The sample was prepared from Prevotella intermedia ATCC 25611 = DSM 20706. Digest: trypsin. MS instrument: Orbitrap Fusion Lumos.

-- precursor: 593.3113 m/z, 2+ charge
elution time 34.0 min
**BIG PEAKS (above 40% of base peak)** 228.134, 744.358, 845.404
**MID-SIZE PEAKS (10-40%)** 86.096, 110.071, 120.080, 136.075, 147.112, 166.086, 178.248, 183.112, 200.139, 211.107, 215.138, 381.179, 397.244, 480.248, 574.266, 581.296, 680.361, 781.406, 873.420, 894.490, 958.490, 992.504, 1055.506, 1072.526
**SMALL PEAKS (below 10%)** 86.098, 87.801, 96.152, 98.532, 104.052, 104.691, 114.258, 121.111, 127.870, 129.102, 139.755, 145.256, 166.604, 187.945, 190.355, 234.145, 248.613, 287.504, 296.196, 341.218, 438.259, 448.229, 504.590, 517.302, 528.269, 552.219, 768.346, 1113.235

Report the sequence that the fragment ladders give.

Precursor: m/z 593.3113; charge: 2+; neutral mass: 1184.608 Da.

We read the y series from the C-terminus, starting from water plus a proton (19.018):
y1 147.112: +128.094 = K
y2 234.145: +87.033 = S
y3 381.179: +147.034 = M(+15.99)
y4 480.248: +99.069 = V
y5 581.296: +101.048 = T
y6 744.358: +163.062 = Y
y7 845.404: +101.046 = T
y8 958.490: +113.086 = L/I
y9 1072.526: +114.036 = N
Taking the last y ion from MH+ leaves 113.09 = L/I

b series, N-terminal residue first, counted from a proton (1.007):
b2 228.134: +227.127 = tentatively A + R, or L/I + N, or Q + V, order unknown
b3 341.218: +113.084 = L/I

Peptide match LNLTYTVM(ox)SK; calc. mass 1184.611 Da. The ladders do not distinguish L from I.

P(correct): 0.99
Ions assigned:
mz,ion
86.10,imm L/I
104.05,imm M
129.10,y1-H2O
136.08,imm Y
147.11,y1
200.14,a2
211.11,b2-NH3
215.14,int LT
228.13,b2
234.15,y2
341.22,b3
381.18,y3
480.25,y4
581.30,y5
680.36,y6-CH4SO
744.36,y6
781.41,y7-CH4SO
845.40,y7
894.49,y8-CH4SO
958.49,y8
1055.51,y9-NH3
1072.53,y9